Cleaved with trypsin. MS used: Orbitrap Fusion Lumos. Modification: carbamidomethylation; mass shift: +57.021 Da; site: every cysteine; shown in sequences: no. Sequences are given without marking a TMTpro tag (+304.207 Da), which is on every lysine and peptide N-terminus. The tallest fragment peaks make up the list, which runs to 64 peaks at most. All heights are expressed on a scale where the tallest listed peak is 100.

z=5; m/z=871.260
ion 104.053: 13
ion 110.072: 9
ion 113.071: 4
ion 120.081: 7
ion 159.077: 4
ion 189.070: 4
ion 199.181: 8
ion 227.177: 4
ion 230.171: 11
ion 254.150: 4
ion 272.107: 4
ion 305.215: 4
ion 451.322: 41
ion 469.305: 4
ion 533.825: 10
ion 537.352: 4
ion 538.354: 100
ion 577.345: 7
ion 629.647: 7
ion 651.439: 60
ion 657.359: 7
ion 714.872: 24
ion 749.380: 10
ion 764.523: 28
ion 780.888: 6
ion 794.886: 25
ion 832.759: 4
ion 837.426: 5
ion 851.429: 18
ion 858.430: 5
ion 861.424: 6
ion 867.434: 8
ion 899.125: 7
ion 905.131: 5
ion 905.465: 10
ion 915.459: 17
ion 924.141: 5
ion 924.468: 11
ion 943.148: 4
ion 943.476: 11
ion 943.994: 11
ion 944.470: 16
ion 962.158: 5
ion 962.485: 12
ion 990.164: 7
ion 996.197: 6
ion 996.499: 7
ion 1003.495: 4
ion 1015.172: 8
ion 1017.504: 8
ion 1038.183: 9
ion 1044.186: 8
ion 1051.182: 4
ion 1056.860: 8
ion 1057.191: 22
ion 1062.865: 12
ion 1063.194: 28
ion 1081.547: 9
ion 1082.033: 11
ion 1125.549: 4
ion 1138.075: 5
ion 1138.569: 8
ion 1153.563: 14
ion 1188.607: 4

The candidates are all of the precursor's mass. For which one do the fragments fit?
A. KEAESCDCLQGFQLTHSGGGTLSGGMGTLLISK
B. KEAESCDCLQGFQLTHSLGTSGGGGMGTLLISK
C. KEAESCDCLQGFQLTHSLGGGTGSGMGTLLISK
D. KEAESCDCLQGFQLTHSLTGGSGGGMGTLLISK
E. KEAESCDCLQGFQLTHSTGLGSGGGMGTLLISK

C (KEAESCDCLQGFQLTHSLGGGTGSGMGTLLISK). b and y ions that find a matching peak: 20 for A, 21 for B, 23 for C, 20 for D and 19 for E.

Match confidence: secure
Peak annotations: 104.053 Imm-M; 110.072 Imm-H; 120.081 Imm-F; 159.077 internal GT; 189.070 internal GM; 199.181 internal LL-CO; 227.177 internal LL; 305.215 intact tag; 451.322 y1; 469.305 b3++; 533.825 b4++; 538.354 y2; 577.345 b5++; 651.439 y3; 657.359 b6++; 714.872 b7++; 764.523 y4; 794.886 b8++; 851.429 b9++; 867.434 b17+++; 905.131 b18+++; 905.465 b18+++ iso1; 915.459 b10++; 924.141 b19+++; 924.468 b19+++ iso1; 943.148 b20+++; 943.476 b20+++ iso1; 962.158 b21+++; 962.485 b21+++ iso1; 1017.504 b12++; 1062.865 b25+++; 1063.194 b25+++ iso1; 1081.547 b13++; 1125.549 b27+++; 1138.075 b14++; 1138.569 b14++ iso1; 1188.607 b15++